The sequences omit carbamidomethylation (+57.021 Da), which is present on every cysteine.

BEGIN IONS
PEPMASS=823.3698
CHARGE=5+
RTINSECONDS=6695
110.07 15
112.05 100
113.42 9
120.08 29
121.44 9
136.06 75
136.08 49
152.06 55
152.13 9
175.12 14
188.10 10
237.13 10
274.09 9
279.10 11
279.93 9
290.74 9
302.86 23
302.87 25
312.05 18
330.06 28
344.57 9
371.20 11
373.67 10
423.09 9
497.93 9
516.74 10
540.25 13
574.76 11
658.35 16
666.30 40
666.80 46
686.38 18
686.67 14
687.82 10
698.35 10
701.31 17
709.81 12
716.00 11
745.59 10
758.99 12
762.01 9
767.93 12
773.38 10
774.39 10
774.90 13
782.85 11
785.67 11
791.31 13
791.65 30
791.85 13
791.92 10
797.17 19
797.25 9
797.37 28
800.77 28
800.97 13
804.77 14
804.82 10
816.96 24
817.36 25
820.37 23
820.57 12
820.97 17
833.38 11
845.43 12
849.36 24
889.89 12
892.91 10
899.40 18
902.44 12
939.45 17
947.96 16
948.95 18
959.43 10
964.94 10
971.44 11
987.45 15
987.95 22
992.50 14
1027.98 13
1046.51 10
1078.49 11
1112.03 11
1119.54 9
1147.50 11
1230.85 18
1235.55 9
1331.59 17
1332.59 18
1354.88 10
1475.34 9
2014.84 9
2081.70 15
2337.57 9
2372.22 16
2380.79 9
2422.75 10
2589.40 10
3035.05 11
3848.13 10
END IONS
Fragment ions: {"y3": 371.20, "y6": 658.35, "y7": 773.38, "y9^2": 516.74, "y10": 1147.50, "y12": 1331.59, "y12^2": 666.30, "y13^2": 709.81, "b22^2": 1119.54, "b21-NH3^2": 1046.51, "a2": 188.10, "immonium H": 110.07, "immonium Y": 136.08, "y12^2 13C": 666.80, "y12 13C": 1332.59}
Best match: QSPDHPTVGAGVLHITENGPTEVDY[+79.9663]SPSDMQDSSLSHK
Reliability: 0.35
Close rivals: QS[+79.9663]PDHPTVGAGVLHITENGPTEVDYSPSDMQDSSLSHK, probability 0.15; QSPDHPT[+79.9663]VGAGVLHITENGPTEVDYSPSDMQDSSLSHK, probability 0.05

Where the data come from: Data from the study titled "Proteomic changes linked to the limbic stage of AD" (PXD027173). In terms of species, the sample is from Homo sapiens. Proteolytic enzyme: trypsin. The measurements used Q Exactive HF as the mass spectrometer and HCD for fragmentation.